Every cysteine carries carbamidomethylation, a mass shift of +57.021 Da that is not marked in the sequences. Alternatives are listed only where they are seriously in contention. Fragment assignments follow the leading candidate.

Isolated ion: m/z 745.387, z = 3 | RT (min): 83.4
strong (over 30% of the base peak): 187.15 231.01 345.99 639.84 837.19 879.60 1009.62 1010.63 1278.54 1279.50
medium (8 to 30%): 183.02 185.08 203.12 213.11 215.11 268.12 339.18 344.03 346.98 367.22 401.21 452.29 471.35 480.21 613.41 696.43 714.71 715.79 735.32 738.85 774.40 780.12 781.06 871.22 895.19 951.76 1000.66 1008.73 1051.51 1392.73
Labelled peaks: 471.35: y4+ | 735.32: y6+ | 1278.54: y11+ | 639.84: y11++ | 696.43: y12++ | 774.40: y14++ | 879.60: y16++ | 231.01: b2+ | 345.99: b3+ | 344.03: b6++ | 1279.50: y11+ isotope
Ranking:
- TEDMPIGVIPMDSIYTPVKK | 90%
Elemental formula: C100H164N22O31S2 | Calculated mass: 2233.1374 Da | Intensity explained: 39% | Bonds covered: 8 of 19 | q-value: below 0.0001 | Source protein: DNA-directed RNA polymerase subunit alpha (rpoA, D6GQ45) | Organism: Filifactor alocis | Precursor neutral mass: 2233.139 Da | Stretches of unproven order: T1-E2, P5-I6, G7-V8, P10-I14, Y15-T16, P17-K20

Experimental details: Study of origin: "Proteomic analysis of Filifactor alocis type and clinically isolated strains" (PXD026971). The sample derives from Filifactor alocis. The sample: material: cells; medium: fastidious anaerobe agar; time: 3 days; extract: tryptic digest (PreOmics iST). The proteins underwent trypsin digestion. Instrument: Orbitrap Fusion (fragmentation by HCD). MS2 resolution: low (0.5 m/z tolerance).